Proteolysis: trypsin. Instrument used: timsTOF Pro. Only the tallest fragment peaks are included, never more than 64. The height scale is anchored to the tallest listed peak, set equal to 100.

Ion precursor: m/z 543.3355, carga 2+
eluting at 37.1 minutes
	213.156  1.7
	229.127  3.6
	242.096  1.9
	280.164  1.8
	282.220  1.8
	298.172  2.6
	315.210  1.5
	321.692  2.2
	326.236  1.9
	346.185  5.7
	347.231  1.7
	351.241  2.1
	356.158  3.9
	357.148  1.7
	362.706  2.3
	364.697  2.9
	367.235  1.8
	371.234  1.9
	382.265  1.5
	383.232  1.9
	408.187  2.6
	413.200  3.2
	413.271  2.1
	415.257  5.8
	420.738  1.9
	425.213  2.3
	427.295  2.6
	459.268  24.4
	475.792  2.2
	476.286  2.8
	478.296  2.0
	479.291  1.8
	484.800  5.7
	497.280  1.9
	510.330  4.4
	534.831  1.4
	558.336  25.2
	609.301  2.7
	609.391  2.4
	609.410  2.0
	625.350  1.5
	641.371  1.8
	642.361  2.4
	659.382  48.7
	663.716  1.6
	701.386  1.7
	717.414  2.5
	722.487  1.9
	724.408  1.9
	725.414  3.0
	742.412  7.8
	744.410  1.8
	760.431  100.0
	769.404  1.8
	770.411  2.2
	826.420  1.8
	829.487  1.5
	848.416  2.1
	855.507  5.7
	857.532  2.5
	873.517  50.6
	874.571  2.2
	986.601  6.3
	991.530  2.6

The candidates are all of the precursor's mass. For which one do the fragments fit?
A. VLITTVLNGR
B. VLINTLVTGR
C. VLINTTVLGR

Chosen: A (VLITTVLNGR).

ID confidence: very strong, 99%
Peak annotations: 213.156 = b2, 346.185 = y3, 415.257 = internal-ITTV, 427.295 = b4, 459.268 = y4, 484.800 = y9-H2O²⁺, 510.330 = b5-H2O, 534.831 = precursor-NH3²⁺, 558.336 = y5, 609.391 = b6-H2O, 641.371 = y6-H2O, 642.361 = y6-NH3, 659.382 = y6, 722.487 = b7-H2O, 742.412 = y7-H2O, 760.431 = y7, 855.507 = y8-H2O, 873.517 = y8, 986.601 = y9